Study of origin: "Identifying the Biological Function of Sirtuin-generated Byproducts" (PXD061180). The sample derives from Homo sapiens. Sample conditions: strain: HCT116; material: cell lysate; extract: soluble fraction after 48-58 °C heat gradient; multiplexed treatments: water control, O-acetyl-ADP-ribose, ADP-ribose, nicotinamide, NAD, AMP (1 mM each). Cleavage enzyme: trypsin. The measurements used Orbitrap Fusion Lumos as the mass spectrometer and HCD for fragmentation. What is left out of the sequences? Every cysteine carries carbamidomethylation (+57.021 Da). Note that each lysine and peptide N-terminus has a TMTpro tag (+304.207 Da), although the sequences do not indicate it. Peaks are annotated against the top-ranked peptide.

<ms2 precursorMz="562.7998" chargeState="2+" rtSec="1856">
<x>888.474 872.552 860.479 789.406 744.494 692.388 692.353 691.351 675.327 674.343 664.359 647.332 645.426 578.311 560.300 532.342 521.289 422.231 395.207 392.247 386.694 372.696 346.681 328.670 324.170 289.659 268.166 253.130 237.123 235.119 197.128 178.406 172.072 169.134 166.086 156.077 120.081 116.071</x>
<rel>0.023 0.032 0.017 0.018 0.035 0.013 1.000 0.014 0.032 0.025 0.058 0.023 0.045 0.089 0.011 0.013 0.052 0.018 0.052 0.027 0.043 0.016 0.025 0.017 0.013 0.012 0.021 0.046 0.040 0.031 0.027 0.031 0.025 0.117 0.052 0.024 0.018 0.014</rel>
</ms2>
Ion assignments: 166.086 y(1) +F, 237.123 y(2) +A, 392.247 b(1) +S, 521.289 b(2) +E, 578.311 b(3) +G, 692.353 b(4) +N, 789.406 b(5) +P, 888.474 b(6) +V, 560.300 b(3)-H2O, 674.343 b(4)-H2O, 675.327 b(4)-NH3, 664.359 a(4), 860.479 a(6), 169.134 internal PV-CO, 172.072 internal GN, 197.128 internal PV, 268.166 internal PVA, 120.081 imm. F
Rank 1: SEGNPVAF
Assignment confidence: confident, 99%
Other possibilities: none
Theoretical neutral mass: 1123.5834 Da; Matched intensity: 76%; Bonds covered: 7 of 7; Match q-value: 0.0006; Protein: Amidophosphoribosyltransferase (PPAT, Q06203); Peptide ends: one end was not made by the enzyme